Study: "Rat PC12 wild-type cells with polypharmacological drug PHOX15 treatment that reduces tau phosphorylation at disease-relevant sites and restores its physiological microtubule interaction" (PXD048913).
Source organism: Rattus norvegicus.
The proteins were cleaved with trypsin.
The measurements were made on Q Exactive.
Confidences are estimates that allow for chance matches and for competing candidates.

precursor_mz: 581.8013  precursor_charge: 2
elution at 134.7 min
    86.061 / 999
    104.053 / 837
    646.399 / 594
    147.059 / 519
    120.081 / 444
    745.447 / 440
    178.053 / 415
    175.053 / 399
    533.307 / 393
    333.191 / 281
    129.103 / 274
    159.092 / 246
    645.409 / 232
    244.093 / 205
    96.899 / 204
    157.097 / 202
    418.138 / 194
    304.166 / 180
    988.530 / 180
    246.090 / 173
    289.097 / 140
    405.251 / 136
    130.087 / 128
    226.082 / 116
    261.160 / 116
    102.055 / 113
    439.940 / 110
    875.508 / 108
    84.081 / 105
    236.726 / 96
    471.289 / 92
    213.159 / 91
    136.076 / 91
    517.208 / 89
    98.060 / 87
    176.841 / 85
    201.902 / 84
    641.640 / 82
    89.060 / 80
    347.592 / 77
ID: [Carbamyl]-MNEVISLWK [90%]
Modified residues: carbamylation on the N-terminus
Theoretical neutral mass: 1161.5852 Da
Precursor mass error: +2.4 ppm
Explained intensity: 57%
Backbone bonds with an ion: 6 of 8
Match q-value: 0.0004
Stretches of unproven order: S6-L7, W8-K9
Peak assignments:
immonium M	104.053
y5	646.399
a1	147.059
y6	745.447
b1	175.053
y4	533.307
y2	333.191
y1-H2O	129.103
immonium W	159.092
internal-NE	244.093
b3	418.138
y8	988.530
b2	289.097
y1-NH3	130.087
internal-NE-H2O	226.082
immonium E	102.055
immonium K-NH3	84.081
internal-VI	213.159
b4	517.208